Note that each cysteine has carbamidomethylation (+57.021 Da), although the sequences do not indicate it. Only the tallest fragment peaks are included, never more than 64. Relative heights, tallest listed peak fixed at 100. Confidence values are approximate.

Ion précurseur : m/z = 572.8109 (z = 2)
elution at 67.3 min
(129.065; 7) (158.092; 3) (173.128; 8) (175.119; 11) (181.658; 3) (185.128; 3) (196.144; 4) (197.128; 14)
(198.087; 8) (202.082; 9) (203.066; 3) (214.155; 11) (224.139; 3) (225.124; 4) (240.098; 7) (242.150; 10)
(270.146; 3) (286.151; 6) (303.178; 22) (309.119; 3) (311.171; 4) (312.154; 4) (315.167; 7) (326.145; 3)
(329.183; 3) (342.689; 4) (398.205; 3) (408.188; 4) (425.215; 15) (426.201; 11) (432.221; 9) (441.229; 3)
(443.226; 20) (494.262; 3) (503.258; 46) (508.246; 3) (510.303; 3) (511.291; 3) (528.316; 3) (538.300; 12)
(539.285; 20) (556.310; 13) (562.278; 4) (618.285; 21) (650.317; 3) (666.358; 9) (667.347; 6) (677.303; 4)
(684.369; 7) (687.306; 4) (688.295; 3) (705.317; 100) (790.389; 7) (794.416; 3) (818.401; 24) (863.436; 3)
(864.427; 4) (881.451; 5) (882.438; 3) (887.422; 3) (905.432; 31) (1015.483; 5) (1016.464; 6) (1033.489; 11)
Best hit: LAAVLDGVCAR
Posterior probability: 90%
Could also be: none
Modifications: only the fixed ones
Formula: C48H85N15O15S
Calculated mass: 1143.6070 Da
Precursor error: +0.2 ppm
Explained intensity: 6%
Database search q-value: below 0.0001
Source protein: Putative gluconeogenesis factor (Rv1422, P9WMU5)
Residues: 303-313
Taxon: Mycobacterium tuberculosis
Neutral mass: 1143.607 Da
Annotation: 175.119 y1 | 790.389 y7 | 881.451 b9-H2O | 562.278 y5 | 677.303 y6 | 185.128 b2 | 158.092 y1-NH3
Probable second peptide in the scan: QISNLQQSISDAEQR [z=3] - 242.150 b2 | 303.178 y2 | 329.183 b3 | 432.221 y3 | 443.226 b4 | 503.258 y4 | 556.310 b5 | 618.285 y5 | 684.369 b6 | 705.317 y6 | 818.401 y7 | 905.432 y8 | 1033.489 y9

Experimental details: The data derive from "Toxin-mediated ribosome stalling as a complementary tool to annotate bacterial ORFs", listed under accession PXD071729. The material is from Mycobacterium tuberculosis H37Rv. Proteins were cut into peptides with trypsin. These spectra were measured on Orbitrap Eclipse.